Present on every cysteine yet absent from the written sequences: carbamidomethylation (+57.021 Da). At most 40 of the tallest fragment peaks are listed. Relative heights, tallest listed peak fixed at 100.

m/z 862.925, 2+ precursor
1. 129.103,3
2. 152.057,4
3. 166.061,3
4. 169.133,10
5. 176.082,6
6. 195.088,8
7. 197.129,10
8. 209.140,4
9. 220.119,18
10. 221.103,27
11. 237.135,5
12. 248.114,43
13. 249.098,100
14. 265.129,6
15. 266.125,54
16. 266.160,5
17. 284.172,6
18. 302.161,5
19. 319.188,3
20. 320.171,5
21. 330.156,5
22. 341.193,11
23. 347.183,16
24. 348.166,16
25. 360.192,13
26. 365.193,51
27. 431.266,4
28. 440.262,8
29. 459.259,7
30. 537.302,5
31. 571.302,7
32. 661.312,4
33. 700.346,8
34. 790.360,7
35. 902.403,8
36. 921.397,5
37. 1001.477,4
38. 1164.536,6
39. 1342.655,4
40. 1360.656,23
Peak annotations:
- 284.17: y2 +HK
- 341.19: y3 +G
- 440.26: y4 +V
- 571.30: y5 +M
- 700.35: y6 +E
- 902.40: y8 +SD
- 1001.48: y9 +V
- 1164.54: y10 +Y
- 1360.66: y12 +PV
- 266.13: b2 +QH
- 365.19: b3 +V
- 129.10: y1-18
- 266.16: y2-18
- 1342.66: y12-18
- 248.11: b2-18
- 249.10: b2-17
- 347.18: b3-18
- 348.17: b3-17
- 169.13: internal-VP-28
- 195.09: internal-GH
- 197.13: internal-VP
- 209.14: internal-HV-28
- 237.14: internal-HV
- 360.19: internal-PVY
- 459.26: internal-VPVY
Top candidate: QHVPVYVSDEMVGHK [0.99]
PTMs: none
Molecular formula: C76H117N21O23S
Calculated monoisotopic mass: 1723.8352 Da
Cleavages seen: 10 of 14
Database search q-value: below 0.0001
Protein match: Small ribosomal subunit protein uS19 (rpsS, B4F1I8)
Residues: 56-70
Neutral mass: 1723.835 Da
Stretches of unproven order: Q1-H2, P4-V5, S8-D9, H14-K15

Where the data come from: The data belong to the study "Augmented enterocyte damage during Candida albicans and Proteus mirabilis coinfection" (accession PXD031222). Organisms in this study: Candida albicans and Proteus mirabilis HI4320. Proteins were proteolysed with trypsin. The experiment used Q Exactive HF as its mass spectrometer.